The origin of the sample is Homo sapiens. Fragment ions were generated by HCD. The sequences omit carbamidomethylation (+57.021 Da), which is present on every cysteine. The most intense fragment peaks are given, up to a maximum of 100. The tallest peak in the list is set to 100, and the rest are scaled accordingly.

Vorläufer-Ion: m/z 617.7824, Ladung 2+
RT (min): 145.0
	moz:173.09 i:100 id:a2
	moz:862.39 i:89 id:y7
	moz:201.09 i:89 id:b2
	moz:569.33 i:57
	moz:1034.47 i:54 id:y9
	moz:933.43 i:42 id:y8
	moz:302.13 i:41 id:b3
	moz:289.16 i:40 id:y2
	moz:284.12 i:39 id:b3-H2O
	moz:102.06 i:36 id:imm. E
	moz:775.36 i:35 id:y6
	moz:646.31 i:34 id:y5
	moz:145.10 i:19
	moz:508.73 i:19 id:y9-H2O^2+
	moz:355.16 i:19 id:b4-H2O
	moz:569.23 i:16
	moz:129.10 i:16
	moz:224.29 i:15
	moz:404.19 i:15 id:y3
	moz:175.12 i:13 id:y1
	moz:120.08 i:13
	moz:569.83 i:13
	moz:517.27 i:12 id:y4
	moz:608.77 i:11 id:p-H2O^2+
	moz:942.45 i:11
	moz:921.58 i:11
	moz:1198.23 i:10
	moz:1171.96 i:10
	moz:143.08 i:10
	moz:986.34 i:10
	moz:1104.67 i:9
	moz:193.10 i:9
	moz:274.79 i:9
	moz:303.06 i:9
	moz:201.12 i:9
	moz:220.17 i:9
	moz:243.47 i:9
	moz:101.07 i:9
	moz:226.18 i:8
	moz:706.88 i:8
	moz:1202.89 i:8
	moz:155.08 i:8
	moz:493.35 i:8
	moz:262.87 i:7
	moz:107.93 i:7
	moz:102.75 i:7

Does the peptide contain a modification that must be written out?
No, none to report.

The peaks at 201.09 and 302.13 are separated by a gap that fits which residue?
The gap amounts to 101.04; the matching residue is threonine (T) at residue mass 101.05.

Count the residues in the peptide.
Residues: 11.

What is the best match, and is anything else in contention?
AETASEELDNR (prob. 99%)

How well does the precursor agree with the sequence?
That is an error of +2.4 ppm, since the calculated m/z is 617.7809.

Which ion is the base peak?
m/z: 173.09 | Ion: a2 | Description: the first 2 residues (AE), charge 1+, minus CO